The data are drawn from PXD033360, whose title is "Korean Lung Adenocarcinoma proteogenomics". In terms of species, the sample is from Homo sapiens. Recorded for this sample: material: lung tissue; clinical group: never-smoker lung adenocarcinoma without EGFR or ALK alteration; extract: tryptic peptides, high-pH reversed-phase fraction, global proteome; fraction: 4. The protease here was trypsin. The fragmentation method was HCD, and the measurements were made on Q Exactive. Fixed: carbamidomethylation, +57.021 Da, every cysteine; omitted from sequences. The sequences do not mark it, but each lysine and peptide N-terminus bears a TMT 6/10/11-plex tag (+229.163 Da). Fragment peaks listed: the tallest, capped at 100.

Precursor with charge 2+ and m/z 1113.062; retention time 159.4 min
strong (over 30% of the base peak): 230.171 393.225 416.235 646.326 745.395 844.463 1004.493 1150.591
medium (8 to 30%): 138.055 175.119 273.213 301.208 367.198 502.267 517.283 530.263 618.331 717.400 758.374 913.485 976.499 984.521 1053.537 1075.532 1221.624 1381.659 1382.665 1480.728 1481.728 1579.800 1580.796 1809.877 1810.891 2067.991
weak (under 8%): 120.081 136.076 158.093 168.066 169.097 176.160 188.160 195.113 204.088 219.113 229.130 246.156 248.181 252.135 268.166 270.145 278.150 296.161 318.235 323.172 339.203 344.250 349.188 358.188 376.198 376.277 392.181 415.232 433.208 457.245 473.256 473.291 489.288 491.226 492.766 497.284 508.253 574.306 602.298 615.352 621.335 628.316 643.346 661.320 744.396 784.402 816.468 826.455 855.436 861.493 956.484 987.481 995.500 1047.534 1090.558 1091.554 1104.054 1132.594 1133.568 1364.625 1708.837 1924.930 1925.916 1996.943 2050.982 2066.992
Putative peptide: ADTEVVCAPPTAYIDFAR
Reliability: 99%
PTMs: only the fixed ones | Theoretical neutral mass: 2224.1037 Da | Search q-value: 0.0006 | Species: Homo sapiens | Specificity: one end was not made by the enzyme | Order not shown by the fragments: none
Matched peaks:
- 646.326: b4
- 393.225: y3
- 745.395: b5
- 416.235: b2
- 1150.591: y10
- 230.171: whole tag
- 844.463: b6
- 1004.493: b7
- 618.331: a4
- 1075.532: b8
- 175.119: y1
- 1382.665: y12 M+1
- 1381.659: y12
- 1481.728: y13 M+1
- 301.208: b1
- 1480.728: y13
- 517.283: b3
- 1221.624: y11
- 717.400: a5
- 273.213: a1
- 976.499: a7
- 367.198: int APPT
- 1580.796: y14 M+1
- 1810.891: y16 M+1
- 1579.800: y14
- 530.263: int PPTAY
- 1053.537: y9
- 1809.877: y16
- 296.161: int PPT
- 1133.568: y10-NH3
- 508.253: y4
- 816.468: a6
- 489.288: a3
- 278.150: int PPT-H2O
- 1047.534: a8
- 855.436: y7
- 229.130: y2-NH3
- 643.346: int PPTAYI
- 784.402: y6
- 158.093: y1-NH3
- 376.198: y3-NH3
- 628.316: b4-H2O
- 1104.054: precursor-H2O++
- 491.226: y4-NH3
- 246.156: y2
- 1708.837: y15
- 433.208: int PTAY
- 826.455: b6-H2O
- 252.135: int PTA-H2O
- 270.145: int PTA
- 120.081: imm(F)
- 1364.625: y12-NH3
- 392.181: int YID
- 1924.930: y17
- 661.320: int PTAYID
- 169.097: int AP
- 621.335: y5
- 219.113: int FA
- 136.076: imm(Y)
- 956.484: y8
- 195.113: int PP